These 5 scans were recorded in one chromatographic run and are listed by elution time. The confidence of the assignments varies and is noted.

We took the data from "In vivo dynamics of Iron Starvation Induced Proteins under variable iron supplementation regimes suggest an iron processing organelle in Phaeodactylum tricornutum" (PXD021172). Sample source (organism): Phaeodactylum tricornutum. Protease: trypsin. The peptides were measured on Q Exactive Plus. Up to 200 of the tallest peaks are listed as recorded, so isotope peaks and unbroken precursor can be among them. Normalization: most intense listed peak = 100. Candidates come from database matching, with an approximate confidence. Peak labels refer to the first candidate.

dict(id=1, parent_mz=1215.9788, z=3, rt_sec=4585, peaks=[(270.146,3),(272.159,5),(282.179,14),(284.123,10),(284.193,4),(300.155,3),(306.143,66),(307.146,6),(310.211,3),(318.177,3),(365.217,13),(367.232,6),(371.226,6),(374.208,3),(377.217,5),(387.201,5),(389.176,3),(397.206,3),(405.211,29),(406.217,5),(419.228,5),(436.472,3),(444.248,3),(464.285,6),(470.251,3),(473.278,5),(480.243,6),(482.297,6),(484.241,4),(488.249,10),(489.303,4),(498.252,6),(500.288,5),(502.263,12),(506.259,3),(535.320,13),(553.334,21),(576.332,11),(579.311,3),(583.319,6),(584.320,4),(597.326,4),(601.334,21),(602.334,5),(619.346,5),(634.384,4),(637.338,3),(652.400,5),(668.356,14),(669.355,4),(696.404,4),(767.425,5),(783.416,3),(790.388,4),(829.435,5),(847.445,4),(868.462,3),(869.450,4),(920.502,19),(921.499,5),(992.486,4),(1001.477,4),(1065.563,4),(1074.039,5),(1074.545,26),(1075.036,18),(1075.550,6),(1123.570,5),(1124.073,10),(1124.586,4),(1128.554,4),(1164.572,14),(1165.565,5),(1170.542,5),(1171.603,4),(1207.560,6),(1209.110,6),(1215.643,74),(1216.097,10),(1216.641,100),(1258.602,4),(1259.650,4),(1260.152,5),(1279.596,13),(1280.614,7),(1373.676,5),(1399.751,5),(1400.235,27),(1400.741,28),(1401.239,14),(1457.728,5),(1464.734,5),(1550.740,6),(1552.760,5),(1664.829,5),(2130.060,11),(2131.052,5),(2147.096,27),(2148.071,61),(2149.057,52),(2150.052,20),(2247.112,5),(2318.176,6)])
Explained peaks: 489.303 y5 | 576.332 y6 | 920.502 y10 | 1164.572 y12 | 1279.596 y13 | 1464.734 y15 | 1664.829 y17 | 2148.071 y22 | 1074.545 y22(2+) | 2247.112 y23 | 1124.073 y23(2+) | 2318.176 y24 | 1209.110 y25(2+) | 1259.650 y26(2+) | 1400.235 y29(2+) | 1457.728 y30(2+) | 306.143 b3 | 405.211 b4 | 619.346 b6 | 847.445 b8 | 2130.060 y22-H2O | 387.201 b4-H2O | 500.288 b5-H2O | 601.334 b6-H2O | 829.435 b8-H2O | 377.217 a4 | 272.159 int. TVA | 282.179 int. PAL | 284.123 int. DPA | 367.232 int. VAVP | 371.226 int. TVAV | 397.206 int. LDPA | 482.297 int. PALTV | 484.241 int. PEGTV | 553.334 int. PALTVA | 597.326 int. PEGTVI | 307.146 b3 iso1 | 406.217 b4 iso1 | 602.334 b6-H2O iso1 | 921.499 y10 iso1 | 1165.565 y12 iso1 | 1260.152 y26(2+) iso1 | 1400.741 y29(2+) iso1 | 1401.239 y29(2+) iso2 | 2131.052 y22-H2O iso1 | 2149.057 y22 iso1 | 2150.052 y22 iso2
ID: SFAVLTLDPALTVAVPEGTVISGKN(+0.98)EDGSTVSGTALK
Confidence: highly likely, 90%

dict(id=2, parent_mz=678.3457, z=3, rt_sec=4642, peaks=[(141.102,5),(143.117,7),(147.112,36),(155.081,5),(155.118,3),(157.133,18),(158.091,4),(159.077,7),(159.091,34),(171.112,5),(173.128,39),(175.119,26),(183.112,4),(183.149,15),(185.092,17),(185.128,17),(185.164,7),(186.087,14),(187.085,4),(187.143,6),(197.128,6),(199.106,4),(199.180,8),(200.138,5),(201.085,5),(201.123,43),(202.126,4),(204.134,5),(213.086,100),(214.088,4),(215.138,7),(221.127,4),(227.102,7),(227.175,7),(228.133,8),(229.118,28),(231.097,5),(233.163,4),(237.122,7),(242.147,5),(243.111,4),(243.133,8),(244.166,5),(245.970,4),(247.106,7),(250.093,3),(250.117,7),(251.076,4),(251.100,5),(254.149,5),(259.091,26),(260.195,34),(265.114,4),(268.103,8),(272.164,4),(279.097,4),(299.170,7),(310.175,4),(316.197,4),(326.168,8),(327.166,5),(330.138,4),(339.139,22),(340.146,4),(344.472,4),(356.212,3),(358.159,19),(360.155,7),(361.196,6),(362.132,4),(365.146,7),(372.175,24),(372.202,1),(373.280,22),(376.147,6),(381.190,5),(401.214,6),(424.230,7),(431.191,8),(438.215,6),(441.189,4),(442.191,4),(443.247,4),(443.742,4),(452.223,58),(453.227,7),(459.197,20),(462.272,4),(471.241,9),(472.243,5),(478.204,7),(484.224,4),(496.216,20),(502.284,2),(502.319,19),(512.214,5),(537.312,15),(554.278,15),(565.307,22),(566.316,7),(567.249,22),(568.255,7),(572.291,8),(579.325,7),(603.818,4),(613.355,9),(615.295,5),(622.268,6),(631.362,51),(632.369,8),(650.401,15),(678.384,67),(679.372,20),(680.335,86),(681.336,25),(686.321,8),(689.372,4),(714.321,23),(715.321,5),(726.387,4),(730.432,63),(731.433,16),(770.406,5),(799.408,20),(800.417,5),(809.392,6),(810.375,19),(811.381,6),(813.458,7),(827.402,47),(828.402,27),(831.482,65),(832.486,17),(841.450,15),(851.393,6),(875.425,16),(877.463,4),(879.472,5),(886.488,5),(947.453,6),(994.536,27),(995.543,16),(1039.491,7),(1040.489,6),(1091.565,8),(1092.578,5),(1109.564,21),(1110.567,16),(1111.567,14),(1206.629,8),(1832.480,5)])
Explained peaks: 147.112 y1 | 260.195 y2 | 373.280 y3 | 187.143 y3(2+) | 502.319 y4 | 631.362 y5 | 730.432 y6 | 831.482 y7 | 994.536 y8 | 1109.564 y9 | 1206.629 y10 | 603.818 y10(2+) | 185.128 b2 | 299.170 b3 | 452.223 b4 | 565.307 b5 | 680.335 b6 | 827.402 b7 | 1039.491 b9 | 613.355 y5-H2O | 1091.565 y9-H2O | 809.392 b7-H2O | 810.375 b7-NH3 | 157.133 a2 | 424.230 a4 | 537.312 a5 | 799.408 a7 | 158.091 int. AN-CO | 173.128 int. TV-CO | 183.112 int. TV-H2O | 185.092 int. PD-CO | 186.087 int. AN | 199.180 int. LL-CO | 201.123 int. TV | 213.086 int. PD | 215.138 int. EL-CO | 227.175 int. LL | 229.118 int. ID | 231.097 int. EE-CO | 243.133 int. EL | 251.100 int. DY-CO | 259.091 int. EE | 268.103 int. NH(+15.99) | 279.097 int. DY | 339.139 int. ANH(+15.99) | 358.159 int. VEE | 360.155 int. DFP | 372.175 int. EEL | 376.147 int. PDY | 471.241 int. VEEL | 496.216 int. NH(+15.99)ID | 202.126 int. TV iso1 | 214.088 int. PD iso1 | 340.146 int. ANH(+15.99) iso1 | 453.227 b4 iso1 | 472.243 int. VEEL iso1 | 632.369 y5 iso1 | 681.336 b6 iso1 | 731.433 y6 iso1 | 800.417 a7 iso1 | 811.381 b7-NH3 iso1 | 828.402 b7 iso1 | 832.486 y7 iso1 | 995.543 y8 iso1 | 1040.489 b9 iso1 | 1110.567 y9 iso1 | 1111.567 y9 iso2
ID: IANH(+15.99)IDFPDYTVEELLK
Confidence: more likely than not, 75%
Alternative assignments: something unlisted - less likely, 25%

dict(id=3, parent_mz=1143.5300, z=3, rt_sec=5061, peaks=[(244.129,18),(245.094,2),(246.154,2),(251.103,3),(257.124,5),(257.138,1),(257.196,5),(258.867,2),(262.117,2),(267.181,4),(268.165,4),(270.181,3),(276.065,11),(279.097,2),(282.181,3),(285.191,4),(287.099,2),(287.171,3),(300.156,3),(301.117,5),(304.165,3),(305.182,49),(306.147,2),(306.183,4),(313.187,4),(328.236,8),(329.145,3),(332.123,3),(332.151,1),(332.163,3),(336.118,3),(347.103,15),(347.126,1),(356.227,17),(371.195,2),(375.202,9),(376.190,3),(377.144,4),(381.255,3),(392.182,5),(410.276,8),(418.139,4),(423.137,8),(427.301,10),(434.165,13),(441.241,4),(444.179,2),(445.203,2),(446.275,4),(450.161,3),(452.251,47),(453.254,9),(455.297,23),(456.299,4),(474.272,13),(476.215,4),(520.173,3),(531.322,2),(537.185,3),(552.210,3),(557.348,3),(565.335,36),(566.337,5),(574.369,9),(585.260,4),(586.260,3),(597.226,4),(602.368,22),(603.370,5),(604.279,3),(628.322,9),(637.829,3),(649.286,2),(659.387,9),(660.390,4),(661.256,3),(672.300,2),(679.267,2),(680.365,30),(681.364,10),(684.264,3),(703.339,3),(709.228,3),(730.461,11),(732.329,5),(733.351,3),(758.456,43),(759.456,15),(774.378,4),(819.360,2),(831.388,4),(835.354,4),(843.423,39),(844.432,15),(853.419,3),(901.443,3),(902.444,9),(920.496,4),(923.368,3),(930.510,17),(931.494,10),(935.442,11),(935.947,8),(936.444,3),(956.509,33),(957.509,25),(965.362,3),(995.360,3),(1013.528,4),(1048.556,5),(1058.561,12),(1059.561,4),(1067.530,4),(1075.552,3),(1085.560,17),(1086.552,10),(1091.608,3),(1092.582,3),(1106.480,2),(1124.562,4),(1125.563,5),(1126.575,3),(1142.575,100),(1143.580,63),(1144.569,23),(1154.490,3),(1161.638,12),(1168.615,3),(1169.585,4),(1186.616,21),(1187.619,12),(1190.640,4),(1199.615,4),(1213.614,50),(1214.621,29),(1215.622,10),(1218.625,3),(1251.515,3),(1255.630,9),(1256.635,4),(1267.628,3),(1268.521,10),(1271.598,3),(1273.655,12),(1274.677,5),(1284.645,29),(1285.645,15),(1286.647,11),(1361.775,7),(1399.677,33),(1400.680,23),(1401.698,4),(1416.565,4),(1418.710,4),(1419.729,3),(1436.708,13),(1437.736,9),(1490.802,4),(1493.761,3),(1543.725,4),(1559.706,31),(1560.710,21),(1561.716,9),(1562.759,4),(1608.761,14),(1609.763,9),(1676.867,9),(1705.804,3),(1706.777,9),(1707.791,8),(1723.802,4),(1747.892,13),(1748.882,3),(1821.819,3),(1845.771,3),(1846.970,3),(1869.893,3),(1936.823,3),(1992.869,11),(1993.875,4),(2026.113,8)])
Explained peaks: 305.182 y3 | 452.251 y4 | 565.335 y5 | 680.365 y6 | 843.423 y7 | 956.509 y8 | 1085.560 y9 | 1213.614 y11 | 1284.645 y12 | 1399.677 y13 | 1559.706 y14 | 1706.777 y15 | 1992.869 y18 | 285.191 b2 | 356.227 b3 | 455.297 b4 | 602.368 b5 | 659.387 b6 | 758.456 b7 | 930.510 b9 | 1058.561 b10 | 1186.616 b11 | 1273.655 b12 | 1436.708 b13 | 1608.761 b15 | 1869.893 b17 | 935.442 b17(2+) | 287.171 y3-H2O | 1067.530 y9-H2O | 1124.562 y10-H2O | 1267.628 y12-NH3 | 267.181 b2-H2O | 268.165 b2-NH3 | 1168.615 b11-H2O | 1169.585 b11-NH3 | 1255.630 b12-H2O | 628.322 b12-H2O(2+) | 1418.710 b13-H2O | 1705.804 b16-NH3 | 257.196 a2 | 328.236 a3 | 427.301 a4 | 574.369 a5 | 730.461 a7 | 251.103 int. SY | 257.124 int. QQ | 262.117 int. NF | 270.181 int. VAV | 276.065 int. C(+57.02)D | 279.097 int. YD | 287.099 int. GDN | 300.156 int. GEL | 301.117 int. GDQ | 304.165 int. VFG | 306.147 int. FSA | 329.145 int. GVGD | 336.118 int. YGD | 347.103 int. C(+57.02)DA | 371.195 int. AGEL | 375.202 int. AVFG | 377.144 int. DNF | 392.182 int. LYD | 418.139 int. C(+57.02)DAA | 423.137 int. FC(+57.02)D | 434.165 int. GDNF | 450.161 int. YGDN | 306.183 y3 iso1 | 453.254 y4 iso1 | 456.299 b4 iso1 | 566.337 y5 iso1 | 603.370 b5 iso1 | 660.390 b6 iso1 | 681.364 y6 iso1 | 759.456 b7 iso1 | 844.432 y7 iso1 | 935.947 b17(2+) iso1 | 936.444 b17(2+) iso2 | 957.509 y8 iso1 | 1059.561 b10 iso1 | 1125.563 y10-H2O iso1 | 1126.575 y10-H2O iso2 | 1187.619 b11 iso1 | 1214.621 y11 iso1 | 1215.622 y11 iso2 | 1256.635 b12-H2O iso1 | 1285.645 y12 iso1 | 1286.647 y12 iso2 | 1400.680 y13 iso1 | 1560.710 y14 iso1 | 1561.716 y14 iso2 | 1609.763 b15 iso1 | 1707.791 y15 iso1 | 1993.875 y18 iso1
ID: (+57.02)-KVAVFGVGDQQSYGDNFC(+57.02)DAAGELYDLFSAK
Confidence: about even, 40%
Alternative assignments: K(+57.02)VAVFGVGDQQSYGDNFC(+57.02)DAAGELYDLFSAK - less likely, 30%; something unlisted - less likely, 30%
The fragments leave the site open.

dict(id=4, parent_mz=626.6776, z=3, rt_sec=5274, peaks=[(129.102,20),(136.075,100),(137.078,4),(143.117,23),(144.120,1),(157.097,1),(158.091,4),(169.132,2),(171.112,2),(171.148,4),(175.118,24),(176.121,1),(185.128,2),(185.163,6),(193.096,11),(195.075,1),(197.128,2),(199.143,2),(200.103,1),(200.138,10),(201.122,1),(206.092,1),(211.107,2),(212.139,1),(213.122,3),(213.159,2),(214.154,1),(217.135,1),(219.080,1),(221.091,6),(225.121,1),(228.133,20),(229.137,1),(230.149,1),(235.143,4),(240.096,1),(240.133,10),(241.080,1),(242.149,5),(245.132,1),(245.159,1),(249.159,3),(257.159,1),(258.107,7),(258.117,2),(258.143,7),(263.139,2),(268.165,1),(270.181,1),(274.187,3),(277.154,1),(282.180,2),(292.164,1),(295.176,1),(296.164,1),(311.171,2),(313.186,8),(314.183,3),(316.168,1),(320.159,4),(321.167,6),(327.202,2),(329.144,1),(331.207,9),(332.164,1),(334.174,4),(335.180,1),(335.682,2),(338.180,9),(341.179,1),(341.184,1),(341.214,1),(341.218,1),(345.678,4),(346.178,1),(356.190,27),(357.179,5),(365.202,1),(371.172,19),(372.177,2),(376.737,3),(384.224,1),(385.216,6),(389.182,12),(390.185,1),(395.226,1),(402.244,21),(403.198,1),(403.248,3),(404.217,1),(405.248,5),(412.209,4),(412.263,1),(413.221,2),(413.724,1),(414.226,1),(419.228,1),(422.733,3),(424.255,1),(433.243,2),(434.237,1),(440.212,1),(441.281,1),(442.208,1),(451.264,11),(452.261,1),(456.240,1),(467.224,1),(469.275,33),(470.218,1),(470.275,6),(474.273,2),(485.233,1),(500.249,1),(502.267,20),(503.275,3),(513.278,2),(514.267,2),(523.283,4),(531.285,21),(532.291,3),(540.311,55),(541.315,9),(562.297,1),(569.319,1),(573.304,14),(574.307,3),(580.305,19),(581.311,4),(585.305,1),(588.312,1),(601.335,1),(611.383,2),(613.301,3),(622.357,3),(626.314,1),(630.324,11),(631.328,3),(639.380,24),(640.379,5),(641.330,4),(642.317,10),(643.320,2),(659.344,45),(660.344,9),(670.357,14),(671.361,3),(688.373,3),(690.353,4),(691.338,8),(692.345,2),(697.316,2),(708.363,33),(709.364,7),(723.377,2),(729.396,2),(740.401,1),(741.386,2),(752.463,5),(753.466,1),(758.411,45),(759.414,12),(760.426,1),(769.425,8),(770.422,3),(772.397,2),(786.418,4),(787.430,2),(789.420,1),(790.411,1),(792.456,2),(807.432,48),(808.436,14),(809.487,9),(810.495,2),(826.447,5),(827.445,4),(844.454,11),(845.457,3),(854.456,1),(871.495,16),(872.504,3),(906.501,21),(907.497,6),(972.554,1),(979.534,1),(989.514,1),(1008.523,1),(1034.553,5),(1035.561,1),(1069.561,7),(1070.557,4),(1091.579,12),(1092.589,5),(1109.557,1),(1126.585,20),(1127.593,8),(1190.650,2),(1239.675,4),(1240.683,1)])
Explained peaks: 175.118 y1 | 274.187 y2 | 331.207 y3 | 402.244 y4 | 531.285 y5 | 659.344 y6 | 758.411 y7 | 871.495 y8 | 1034.553 y9 | 1091.579 y10 | 1190.650 y11 | 854.456 y16(2+) | 171.112 b1 | 258.143 b2 | 688.373 b6 | 844.454 b8 | 158.091 y1-NH3 | 257.159 y2-NH3 | 314.183 y3-NH3 | 385.216 y4-NH3 | 513.278 y5-H2O | 641.330 y6-H2O | 642.317 y6-NH3 | 321.167 y6-H2O(2+) | 740.401 y7-H2O | 741.386 y7-NH3 | 240.133 b2-H2O | 341.179 b3-CH4SO | 500.249 b4-H2O | 670.357 b6-H2O | 769.425 b7-H2O | 826.447 b8-H2O | 989.514 b9-H2O | 143.117 a1 | 230.149 a2 | 129.102 int. VG-CO | 157.097 int. VG | 171.148 int. VV-CO | 185.128 int. LA | 185.163 int. LV-CO | 193.096 int. GY-CO | 199.143 int. VV | 200.138 int. VQ-CO | 213.159 int. LV | 221.091 int. GY | 228.133 int. VQ | 240.096 int. QE-H2O | 249.159 int. YL-CO | 258.107 int. QE | 270.181 int. AVV | 277.154 int. YL | 320.159 int. VGY | 327.202 int. AVVG | 329.144 int. QEA | 332.164 int. M(+15.99)LA | 334.174 int. GYL | 341.218 int. LVQ | 419.228 int. VVGY | 433.243 int. VGYL | 136.075 imm Y | 137.078 imm Y iso1 | 144.120 a1 iso1 | 176.121 y1 iso1 | 229.137 int. VQ iso1 | 335.180 int. GYL iso1 | 403.248 y4 iso1 | 532.291 y5 iso1 | 643.320 y6-NH3 iso1 | 660.344 y6 iso1 | 671.361 b6-H2O iso1 | 759.414 y7 iso1 | 770.422 b7-H2O iso1 | 827.445 b8-H2O iso1 | 845.457 b8 iso1 | 872.504 y8 iso1 | 1035.561 y9 iso1 | 1092.589 y10 iso1
ID: (+57.02)-ISM(+15.99)LAVVGYLVQEAGVR
Confidence: more likely than not, 75%
Alternative assignments: something unlisted - less likely, 25%

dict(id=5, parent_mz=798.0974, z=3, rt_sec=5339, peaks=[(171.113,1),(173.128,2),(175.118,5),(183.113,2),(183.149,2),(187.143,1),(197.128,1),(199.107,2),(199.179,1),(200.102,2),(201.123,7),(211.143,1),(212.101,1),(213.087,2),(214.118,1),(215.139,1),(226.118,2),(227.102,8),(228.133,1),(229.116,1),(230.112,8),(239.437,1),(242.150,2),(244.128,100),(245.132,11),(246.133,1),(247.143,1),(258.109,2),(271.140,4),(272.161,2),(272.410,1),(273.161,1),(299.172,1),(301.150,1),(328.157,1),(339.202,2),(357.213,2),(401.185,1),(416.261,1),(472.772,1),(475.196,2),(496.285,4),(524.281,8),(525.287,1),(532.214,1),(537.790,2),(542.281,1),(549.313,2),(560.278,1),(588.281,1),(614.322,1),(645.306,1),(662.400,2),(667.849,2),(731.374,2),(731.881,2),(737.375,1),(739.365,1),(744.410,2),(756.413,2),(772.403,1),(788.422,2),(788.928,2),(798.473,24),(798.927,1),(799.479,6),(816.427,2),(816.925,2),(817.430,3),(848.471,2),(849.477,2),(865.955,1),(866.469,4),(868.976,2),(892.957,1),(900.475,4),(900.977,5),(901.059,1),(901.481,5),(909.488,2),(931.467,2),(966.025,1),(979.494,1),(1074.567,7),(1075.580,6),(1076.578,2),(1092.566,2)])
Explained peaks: 244.128 y2 | 357.213 y3 | 200.102 b2 | 328.157 b3 | 475.196 b4 | 532.214 b5 | 645.306 b6 | 226.118 y2-H2O | 227.102 y2-NH3 | 339.202 y3-H2O | 171.113 int. GI | 173.128 int. SL-CO | 183.113 int. SL-H2O | 183.149 int. LP-CO | 201.123 int. SL | 211.143 int. LP | 230.112 int. EQ-CO | 242.150 int. QL | 245.132 int. LM | 258.109 int. EQ | 299.172 int. QLG | 246.133 int. LM iso1
ID: (+57.02)-AAQM(+15.99)GILALMVHEQLGVSLLPQ
Confidence: less likely, 25%
Alternative assignments: AAQM(+15.99)GILALMVH(+57.02)EQLGVSLLPQ - less likely, 5%; something unlisted - more likely than not, 70%
The fragments leave the site open.